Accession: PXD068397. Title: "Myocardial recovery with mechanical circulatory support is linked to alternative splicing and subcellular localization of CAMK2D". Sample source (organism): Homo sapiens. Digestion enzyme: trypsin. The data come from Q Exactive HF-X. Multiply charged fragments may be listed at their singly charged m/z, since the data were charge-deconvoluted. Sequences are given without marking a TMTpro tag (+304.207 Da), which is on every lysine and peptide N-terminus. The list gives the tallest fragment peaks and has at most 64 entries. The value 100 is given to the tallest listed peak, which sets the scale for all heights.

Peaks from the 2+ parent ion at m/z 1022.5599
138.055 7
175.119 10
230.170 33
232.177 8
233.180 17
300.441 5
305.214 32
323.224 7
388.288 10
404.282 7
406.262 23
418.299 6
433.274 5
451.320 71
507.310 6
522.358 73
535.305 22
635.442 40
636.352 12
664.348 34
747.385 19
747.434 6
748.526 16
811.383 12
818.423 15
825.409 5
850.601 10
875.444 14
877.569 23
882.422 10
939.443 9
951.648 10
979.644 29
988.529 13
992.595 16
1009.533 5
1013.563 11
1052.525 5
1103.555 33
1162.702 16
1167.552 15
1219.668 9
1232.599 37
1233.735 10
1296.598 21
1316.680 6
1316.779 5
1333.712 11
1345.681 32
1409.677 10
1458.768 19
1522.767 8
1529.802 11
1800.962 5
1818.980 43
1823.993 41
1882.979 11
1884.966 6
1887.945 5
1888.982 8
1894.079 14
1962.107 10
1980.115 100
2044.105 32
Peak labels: 522.358: y2, 451.320: y1, 635.442: y3, 1232.599: b9-CH4SO, 664.348: b3, 1103.555: b8-CH4SO, 1345.681: b10-CH4SO, 2044.105: precursor, 305.214: whole tag, 406.262: b1, 877.569: y5, 535.305: b2, 1296.598: b9, 747.385: b4-CH4SO, 1458.768: b11-CH4SO, 748.526: y4, 1162.702: y8, 992.595: y6, 1167.552: b8, 818.423: b5-CH4SO, 875.444: b6-CH4SO, 988.529: b7-CH4SO, 811.383: b4, 636.352: a3, 1013.563: precursor-H2O^2+, 1529.802: b12-CH4SO, 1233.735: y9, 882.422: b5, 1409.677: b10, 939.443: b6, 1522.767: b11, 507.310: a2, 1316.779: y10-CH4SO, 1052.525: b7
Rank 1: TEEM[+15.9949]AGLDEIIAK
ID confidence: 0.99
Close rivals: n/a
Monoisotopic mass: 2043.1055 Da; Matched intensity: 62%; Backbone bonds with an ion: 12 of 12; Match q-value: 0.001; Neutral mass: 2043.105 Da; Residues the ladder does not order: none